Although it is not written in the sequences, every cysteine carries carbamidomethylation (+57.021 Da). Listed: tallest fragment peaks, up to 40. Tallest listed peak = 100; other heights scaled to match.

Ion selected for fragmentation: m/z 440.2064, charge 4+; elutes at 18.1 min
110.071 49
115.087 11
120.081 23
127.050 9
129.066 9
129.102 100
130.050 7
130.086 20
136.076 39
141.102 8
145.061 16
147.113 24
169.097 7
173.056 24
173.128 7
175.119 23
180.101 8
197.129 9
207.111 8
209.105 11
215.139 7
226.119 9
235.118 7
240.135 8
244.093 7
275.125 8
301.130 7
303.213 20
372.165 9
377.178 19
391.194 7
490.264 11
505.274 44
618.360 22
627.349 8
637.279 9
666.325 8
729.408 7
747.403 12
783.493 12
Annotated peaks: y1 (147.113), y2 (303.213), y4 (505.274), y4^3+ (169.097), y5 (618.360), y6 (747.403), b2 (173.056), b3 (244.093), b8^3+ (275.125), y1-H2O (129.102), y1-NH3 (130.086), a2 (145.061), GA internal (129.066), HA internal (209.105), YH internal (301.130), AYH internal (372.165), immonium H (110.071), immonium Y (136.076)
First choice: DGAAYHHAGMELSDRK
Conf.: 0.99
PTMs: none
Chemical formula: C73H112N24O25S
Explained intensity: 66%
Bonds covered: 8 of 15
Residues whose order the peaks leave open: D1-G2, A4-A8, G9-M10, S13-D14

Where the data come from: Sample details: run type: standard. Fragmentation was carried out by HCD. Source: synthetic peptides.